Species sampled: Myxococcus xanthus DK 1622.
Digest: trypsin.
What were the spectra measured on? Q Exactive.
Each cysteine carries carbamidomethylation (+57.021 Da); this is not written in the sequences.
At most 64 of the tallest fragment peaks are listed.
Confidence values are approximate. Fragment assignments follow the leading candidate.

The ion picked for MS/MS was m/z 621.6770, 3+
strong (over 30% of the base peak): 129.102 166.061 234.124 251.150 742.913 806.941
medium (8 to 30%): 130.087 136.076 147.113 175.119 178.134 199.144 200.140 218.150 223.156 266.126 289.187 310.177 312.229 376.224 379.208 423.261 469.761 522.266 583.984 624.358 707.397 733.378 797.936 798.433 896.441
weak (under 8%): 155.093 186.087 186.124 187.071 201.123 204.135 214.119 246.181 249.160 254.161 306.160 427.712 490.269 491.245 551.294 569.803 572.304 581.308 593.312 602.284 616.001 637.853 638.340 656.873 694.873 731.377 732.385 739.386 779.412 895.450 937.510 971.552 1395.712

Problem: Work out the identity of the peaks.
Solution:
m/z 129.10: y1-H2O
m/z 130.09: y1-NH3
m/z 147.11: y1
m/z 186.09: internal GQ
m/z 186.12: internal NV-CO
m/z 200.14: y2-H2O
m/z 201.12: y2-NH3
m/z 214.12: internal NV
m/z 218.15: y2
m/z 223.16: a2
m/z 251.15: b2
m/z 254.16: internal RP
m/z 266.13: internal HQ
m/z 289.19: y3
m/z 379.21: b3
m/z 551.29: b5
m/z 572.30: y6-NH3
m/z 581.31: b11++
m/z 583.98: y17+++
m/z 616.00: precursor-NH3+++
m/z 637.85: b12++
m/z 656.87: y13++
m/z 694.87: b13++
m/z 707.40: y14++
m/z 742.91: y15++
m/z 779.41: b15-NH3++
m/z 797.94: y16-H2O++
m/z 798.43: y16-NH3++
m/z 806.94: y16++
m/z 971.55: y10

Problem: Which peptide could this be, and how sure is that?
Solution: LHQATGQRPTALNVSAAK
Probability: 0.99
Close rivals: nothing close